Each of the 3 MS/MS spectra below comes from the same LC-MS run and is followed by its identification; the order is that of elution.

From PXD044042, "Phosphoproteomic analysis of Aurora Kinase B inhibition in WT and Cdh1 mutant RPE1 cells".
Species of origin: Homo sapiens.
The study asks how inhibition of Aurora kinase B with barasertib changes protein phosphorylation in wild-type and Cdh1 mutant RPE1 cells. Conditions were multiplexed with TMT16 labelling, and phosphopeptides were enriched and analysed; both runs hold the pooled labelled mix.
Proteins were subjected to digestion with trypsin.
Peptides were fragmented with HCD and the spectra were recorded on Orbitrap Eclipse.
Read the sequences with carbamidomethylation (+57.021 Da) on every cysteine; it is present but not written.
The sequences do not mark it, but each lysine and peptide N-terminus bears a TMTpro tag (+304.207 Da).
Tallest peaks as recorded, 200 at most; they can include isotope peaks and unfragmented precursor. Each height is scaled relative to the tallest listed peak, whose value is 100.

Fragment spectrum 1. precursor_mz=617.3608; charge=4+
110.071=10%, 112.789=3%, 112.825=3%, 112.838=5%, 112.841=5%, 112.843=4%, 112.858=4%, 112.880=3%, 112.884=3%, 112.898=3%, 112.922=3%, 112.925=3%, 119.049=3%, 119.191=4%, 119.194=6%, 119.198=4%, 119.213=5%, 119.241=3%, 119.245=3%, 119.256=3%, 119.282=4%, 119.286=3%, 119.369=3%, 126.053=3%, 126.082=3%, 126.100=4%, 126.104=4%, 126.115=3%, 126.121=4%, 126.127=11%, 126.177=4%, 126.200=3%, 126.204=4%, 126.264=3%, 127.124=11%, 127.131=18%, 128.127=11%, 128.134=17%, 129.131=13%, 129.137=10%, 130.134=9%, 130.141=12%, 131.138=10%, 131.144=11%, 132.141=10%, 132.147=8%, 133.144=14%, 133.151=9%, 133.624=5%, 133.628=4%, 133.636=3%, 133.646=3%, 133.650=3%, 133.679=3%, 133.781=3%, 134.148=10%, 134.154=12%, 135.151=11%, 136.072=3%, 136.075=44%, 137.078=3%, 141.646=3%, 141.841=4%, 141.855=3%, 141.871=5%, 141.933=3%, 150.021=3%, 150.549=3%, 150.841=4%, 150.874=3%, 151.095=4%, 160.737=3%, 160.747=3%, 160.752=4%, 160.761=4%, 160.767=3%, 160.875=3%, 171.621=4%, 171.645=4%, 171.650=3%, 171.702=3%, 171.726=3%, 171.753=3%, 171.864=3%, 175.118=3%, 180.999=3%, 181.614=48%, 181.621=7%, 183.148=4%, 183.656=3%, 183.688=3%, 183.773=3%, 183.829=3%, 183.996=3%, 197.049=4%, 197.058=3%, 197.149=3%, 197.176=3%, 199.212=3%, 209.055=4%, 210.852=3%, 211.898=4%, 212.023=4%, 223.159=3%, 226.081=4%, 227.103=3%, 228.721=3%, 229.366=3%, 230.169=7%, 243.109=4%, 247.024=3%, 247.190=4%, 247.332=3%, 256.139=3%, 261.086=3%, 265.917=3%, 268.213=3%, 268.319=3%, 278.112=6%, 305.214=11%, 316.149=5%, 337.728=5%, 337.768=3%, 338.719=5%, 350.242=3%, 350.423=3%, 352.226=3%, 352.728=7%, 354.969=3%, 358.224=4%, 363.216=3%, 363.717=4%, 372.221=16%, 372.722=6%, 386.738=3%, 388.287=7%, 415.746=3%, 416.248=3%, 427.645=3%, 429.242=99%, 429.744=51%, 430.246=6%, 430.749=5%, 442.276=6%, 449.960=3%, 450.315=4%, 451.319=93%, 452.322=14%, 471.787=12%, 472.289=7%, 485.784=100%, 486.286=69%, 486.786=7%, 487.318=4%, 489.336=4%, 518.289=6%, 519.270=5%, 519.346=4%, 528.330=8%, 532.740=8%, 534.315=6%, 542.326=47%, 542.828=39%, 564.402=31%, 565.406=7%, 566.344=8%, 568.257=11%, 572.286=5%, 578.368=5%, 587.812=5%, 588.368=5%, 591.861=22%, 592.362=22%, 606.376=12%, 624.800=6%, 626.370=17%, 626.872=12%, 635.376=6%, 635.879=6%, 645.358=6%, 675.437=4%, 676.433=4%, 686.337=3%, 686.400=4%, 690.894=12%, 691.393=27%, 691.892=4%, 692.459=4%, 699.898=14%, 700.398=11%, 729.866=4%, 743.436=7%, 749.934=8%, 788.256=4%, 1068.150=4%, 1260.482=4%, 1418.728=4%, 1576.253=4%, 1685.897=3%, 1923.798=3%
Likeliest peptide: TLSHNLLVSEVYNQLK (99%)
Protein match: Cullin-4B (CUL4B, Q13620)
Peak labels:
451.319	y_1
564.402	y_2
692.459	y_3
519.346	b_2
606.376	b_3
743.436	b_4
372.221	b_4^2
429.242	b_5^2
485.784	b_6^2
542.326	b_7^2
591.861	b_8^2
635.376	b_9^2
699.898	b_10^2
675.437	y_3-NH3
588.368	b_3-H2O
363.216	b_4-H2O^2
626.370	b_9-H2O^2
690.894	b_10-H2O^2
243.109	NQ internal
278.112	YN internal
316.149	VSE internal
110.071	immonium H
136.075	immonium Y
305.214	whole tag
126.121	reporter
126.127	reporter
127.124	reporter
127.131	reporter
128.127	reporter
128.134	reporter
129.131	reporter
129.137	reporter
130.134	reporter
130.141	reporter
131.138	reporter
131.144	reporter
132.141	reporter
132.147	reporter
133.144	reporter
133.151	reporter
134.148	reporter
134.154	reporter
135.151	reporter
137.078	immonium Y 13C
372.722	b_4^2 13C
429.744	b_5^2 13C
430.246	b_5^2 13C2
430.749	b_5^2 13C3
452.322	y_1 13C
486.286	b_6^2 13C
486.786	b_6^2 13C2
542.828	b_7^2 13C
565.406	y_2 13C
592.362	b_8^2 13C
626.872	b_9-H2O^2 13C
635.879	b_9^2 13C
700.398	b_10^2 13C

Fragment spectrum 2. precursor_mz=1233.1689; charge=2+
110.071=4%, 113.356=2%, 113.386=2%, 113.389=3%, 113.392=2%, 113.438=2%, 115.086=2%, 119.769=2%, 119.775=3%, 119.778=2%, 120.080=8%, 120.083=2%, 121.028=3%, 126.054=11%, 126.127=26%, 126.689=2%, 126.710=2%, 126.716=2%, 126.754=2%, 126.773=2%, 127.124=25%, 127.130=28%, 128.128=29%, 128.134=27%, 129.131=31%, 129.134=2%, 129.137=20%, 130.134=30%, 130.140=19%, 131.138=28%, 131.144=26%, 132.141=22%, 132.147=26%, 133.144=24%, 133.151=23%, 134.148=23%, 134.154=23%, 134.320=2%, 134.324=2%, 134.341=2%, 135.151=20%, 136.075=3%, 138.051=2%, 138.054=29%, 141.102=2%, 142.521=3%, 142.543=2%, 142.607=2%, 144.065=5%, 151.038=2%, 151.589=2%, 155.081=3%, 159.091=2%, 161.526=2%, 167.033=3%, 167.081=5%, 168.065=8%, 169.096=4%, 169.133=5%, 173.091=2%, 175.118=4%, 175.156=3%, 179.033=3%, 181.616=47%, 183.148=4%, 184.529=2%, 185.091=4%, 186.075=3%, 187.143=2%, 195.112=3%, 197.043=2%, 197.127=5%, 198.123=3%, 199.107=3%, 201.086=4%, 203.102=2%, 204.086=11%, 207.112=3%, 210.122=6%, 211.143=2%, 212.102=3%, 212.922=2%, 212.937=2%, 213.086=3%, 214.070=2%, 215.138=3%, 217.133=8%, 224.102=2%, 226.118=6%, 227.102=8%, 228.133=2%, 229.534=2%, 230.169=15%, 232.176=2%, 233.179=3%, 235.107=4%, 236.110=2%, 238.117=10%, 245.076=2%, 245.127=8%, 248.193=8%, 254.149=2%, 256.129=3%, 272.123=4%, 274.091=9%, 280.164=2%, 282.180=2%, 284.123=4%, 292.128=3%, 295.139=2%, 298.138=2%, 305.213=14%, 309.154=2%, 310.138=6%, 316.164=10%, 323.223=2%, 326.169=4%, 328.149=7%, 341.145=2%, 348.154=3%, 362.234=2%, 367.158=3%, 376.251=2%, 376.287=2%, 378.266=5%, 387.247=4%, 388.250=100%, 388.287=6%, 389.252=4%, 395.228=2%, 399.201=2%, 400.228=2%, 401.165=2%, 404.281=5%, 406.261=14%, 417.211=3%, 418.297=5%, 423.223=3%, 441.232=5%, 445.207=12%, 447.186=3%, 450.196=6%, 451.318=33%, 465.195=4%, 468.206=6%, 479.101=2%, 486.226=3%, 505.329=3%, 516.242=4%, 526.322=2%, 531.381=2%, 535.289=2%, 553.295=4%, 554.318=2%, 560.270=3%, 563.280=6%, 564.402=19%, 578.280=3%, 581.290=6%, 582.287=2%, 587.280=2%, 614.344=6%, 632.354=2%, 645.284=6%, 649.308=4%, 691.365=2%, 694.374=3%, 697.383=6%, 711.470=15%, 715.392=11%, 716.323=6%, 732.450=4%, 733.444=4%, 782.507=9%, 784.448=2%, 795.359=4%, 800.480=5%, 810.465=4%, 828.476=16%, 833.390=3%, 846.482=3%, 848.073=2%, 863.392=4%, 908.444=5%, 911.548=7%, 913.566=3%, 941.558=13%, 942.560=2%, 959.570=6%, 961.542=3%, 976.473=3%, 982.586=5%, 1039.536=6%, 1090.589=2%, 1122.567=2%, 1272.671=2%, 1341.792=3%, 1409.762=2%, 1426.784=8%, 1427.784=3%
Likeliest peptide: T[Phospho]PETLLPFAEAEAFLK (98%)
Protein match: MAP7 domain-containing protein 1 (MAP7D1, Q3KQU3)
Peak labels:
451.318	y_1
564.402	y_2
711.470	y_3
782.507	y_4
911.548	y_5
982.586	y_6
1426.784	y_10
486.226	b_1
1039.536	b_6
1409.762	y_10-NH3
614.344	b_3-H3PO4
715.392	b_4-H3PO4
795.359	b_4-H2O
828.476	b_5-H3PO4
908.444	b_5-H2O
941.558	b_6-H3PO4
272.123	AEA internal
310.138	PET-H2O internal
316.164	PFA internal
328.149	PET internal
348.154	FAE internal
401.165	AEAE internal
441.232	PETL internal
445.207	PFAE internal
516.242	PFAEA internal
554.318	PETLL internal
645.284	PFAEAE internal
120.080	immonium F
305.213	whole tag
126.127	reporter
127.124	reporter
127.130	reporter
128.128	reporter
128.134	reporter
129.131	reporter
129.134	reporter
129.137	reporter
130.134	reporter
130.140	reporter
131.138	reporter
131.144	reporter
132.141	reporter
132.147	reporter
133.144	reporter
133.151	reporter
134.148	reporter
134.154	reporter
135.151	reporter
942.560	b_6-H3PO4 13C
1427.784	y_10 13C

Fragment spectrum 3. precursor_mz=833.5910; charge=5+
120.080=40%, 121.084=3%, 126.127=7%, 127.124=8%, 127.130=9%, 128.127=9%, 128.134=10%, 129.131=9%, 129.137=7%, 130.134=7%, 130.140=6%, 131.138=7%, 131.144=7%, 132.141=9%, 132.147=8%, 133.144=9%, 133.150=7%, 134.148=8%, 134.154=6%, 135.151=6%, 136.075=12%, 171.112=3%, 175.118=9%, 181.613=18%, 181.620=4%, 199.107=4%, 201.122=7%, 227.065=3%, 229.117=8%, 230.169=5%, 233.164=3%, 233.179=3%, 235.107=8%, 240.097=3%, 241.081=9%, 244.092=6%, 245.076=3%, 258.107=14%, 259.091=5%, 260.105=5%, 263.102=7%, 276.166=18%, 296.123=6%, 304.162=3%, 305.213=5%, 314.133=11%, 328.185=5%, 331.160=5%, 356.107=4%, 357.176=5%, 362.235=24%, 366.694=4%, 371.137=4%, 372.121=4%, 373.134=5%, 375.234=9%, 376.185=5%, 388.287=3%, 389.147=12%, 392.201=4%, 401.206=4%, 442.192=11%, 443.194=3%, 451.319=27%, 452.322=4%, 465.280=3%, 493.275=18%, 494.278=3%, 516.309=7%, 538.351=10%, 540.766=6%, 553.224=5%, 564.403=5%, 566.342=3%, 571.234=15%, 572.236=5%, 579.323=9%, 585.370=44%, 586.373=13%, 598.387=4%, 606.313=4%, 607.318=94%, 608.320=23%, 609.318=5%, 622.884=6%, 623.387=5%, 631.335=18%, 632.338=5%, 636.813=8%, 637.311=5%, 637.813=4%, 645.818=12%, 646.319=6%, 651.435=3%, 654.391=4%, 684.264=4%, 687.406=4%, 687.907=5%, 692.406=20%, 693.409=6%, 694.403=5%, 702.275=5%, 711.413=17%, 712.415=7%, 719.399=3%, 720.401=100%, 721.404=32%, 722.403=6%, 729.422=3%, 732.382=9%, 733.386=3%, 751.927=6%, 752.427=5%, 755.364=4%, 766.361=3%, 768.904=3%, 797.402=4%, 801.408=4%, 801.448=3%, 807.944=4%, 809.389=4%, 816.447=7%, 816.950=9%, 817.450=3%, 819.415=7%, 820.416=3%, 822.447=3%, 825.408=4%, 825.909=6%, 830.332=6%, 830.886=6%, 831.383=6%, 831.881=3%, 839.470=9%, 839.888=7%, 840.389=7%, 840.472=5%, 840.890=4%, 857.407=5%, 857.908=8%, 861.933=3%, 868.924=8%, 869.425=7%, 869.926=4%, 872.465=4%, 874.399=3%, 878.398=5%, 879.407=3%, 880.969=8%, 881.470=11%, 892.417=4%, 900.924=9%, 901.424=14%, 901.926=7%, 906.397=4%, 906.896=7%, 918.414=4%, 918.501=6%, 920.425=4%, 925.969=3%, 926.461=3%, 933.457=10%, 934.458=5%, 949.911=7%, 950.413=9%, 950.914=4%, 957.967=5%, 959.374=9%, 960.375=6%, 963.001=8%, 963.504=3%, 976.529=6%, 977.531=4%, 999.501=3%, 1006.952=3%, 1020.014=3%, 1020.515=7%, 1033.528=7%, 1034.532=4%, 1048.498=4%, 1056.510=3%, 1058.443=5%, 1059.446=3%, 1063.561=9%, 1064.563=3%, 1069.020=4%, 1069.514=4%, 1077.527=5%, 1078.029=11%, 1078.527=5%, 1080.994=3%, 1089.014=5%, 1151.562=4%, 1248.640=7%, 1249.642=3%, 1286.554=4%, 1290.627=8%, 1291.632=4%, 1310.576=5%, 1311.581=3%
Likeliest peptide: GMNLPTDQEMQEVIDFLSGFNM[Oxidation]GQSHQGS[Phospho]PLVTR (99%)
Protein match: Granule associated Rac and RHOG effector protein 1 (GARRE1, O15063)
Peak labels:
175.118	y_1
276.166	y_2
375.234	y_3
585.370	y_5
809.389	y_7
906.397	y_16^2
949.911	y_17^2
362.235	b_1
493.275	b_2
607.318	b_3
720.401	b_4
918.501	b_6
1033.528	b_7
1290.627	b_9
654.391	y_6-H3PO4
711.413	y_7-H3PO4
839.470	y_8-H3PO4
920.425	y_8-NH3
976.529	y_9-H3PO4
1063.561	y_10-H3PO4
1248.640	y_12-H3PO4
755.364	y_14-H3PO4^2
857.407	y_16-H3PO4^2
874.399	y_16-CH4SO^2
900.924	y_17-H3PO4^2
465.280	a_2
579.323	a_3
692.406	a_4
171.112	PT-CO internal
199.107	PT internal
201.122	LS internal
229.117	EV internal
235.107	DF-CO internal
240.097	QE-H2O internal
244.092	DQ internal
258.107	QE internal
260.105	MQ internal
263.102	DF internal
296.123	PTD-H2O internal
314.133	PTD internal
328.185	VID internal
357.176	QEV internal
371.137	QEM-H2O internal
373.134	DQE internal
376.185	IDF internal
389.147	QEM internal
442.192	PTDQ internal
571.234	PTDQE internal
702.275	PTDQEM internal
120.080	immonium F
305.213	whole tag
126.127	reporter
127.124	reporter
127.130	reporter
128.127	reporter
128.134	reporter
129.131	reporter
129.137	reporter
130.134	reporter
130.140	reporter
131.138	reporter
131.144	reporter
132.141	reporter
132.147	reporter
133.144	reporter
133.150	reporter
134.148	reporter
134.154	reporter
135.151	reporter
121.084	immonium F 13C
443.194	PTDQ internal 13C
494.278	b_2 13C
572.236	PTDQE internal 13C
586.373	y_5 13C
608.320	b_3 13C
609.318	b_3 13C2
693.409	a_4 13C
712.415	y_7-H3PO4 13C
721.404	b_4 13C
722.403	b_4 13C2
840.472	y_8-H3PO4 13C
857.908	y_16-H3PO4^2 13C
901.424	y_17-H3PO4^2 13C
901.926	y_17-H3PO4^2 13C2
906.896	y_16^2 13C
950.413	y_17^2 13C
950.914	y_17^2 13C2
977.531	y_9-H3PO4 13C
1034.532	b_7 13C
1064.563	y_10-H3PO4 13C
1249.642	y_12-H3PO4 13C
1291.632	b_9 13C